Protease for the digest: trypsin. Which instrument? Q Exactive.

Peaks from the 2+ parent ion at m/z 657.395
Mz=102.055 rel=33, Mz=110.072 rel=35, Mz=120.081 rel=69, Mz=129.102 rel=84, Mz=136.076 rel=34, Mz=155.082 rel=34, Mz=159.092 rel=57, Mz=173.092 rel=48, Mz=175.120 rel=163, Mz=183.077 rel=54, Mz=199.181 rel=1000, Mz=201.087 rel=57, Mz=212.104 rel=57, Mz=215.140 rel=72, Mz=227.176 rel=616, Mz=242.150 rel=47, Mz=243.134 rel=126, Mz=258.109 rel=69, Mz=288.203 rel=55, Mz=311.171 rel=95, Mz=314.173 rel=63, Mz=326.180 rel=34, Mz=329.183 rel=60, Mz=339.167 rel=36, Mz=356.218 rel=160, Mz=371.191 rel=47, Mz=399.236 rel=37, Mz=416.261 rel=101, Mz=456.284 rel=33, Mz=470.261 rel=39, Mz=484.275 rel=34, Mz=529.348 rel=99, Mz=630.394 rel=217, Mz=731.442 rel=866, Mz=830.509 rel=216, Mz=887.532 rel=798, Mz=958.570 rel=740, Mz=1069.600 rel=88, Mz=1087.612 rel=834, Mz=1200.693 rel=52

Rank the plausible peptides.
#1 LLEAGVTTIQLR [0.99]

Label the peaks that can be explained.
175.12,y1
288.20,y2
416.26,y3
529.35,y4
630.39,y5
731.44,y6
830.51,y7
887.53,y8
958.57,y9
1087.61,y10
1200.69,y11
227.18,b2
356.22,b3
484.28,b5
399.24,y3-NH3
1069.60,y10-H2O
199.18,a2
456.28,a5
173.09,internal EA-CO
183.08,internal EA-H2O
201.09,internal EA
215.14,internal TI
242.15,internal IQ
243.13,internal LE
258.11,internal EAG
314.17,internal LEA
329.18,internal AGVT
371.19,internal LEAG
102.06,E immonium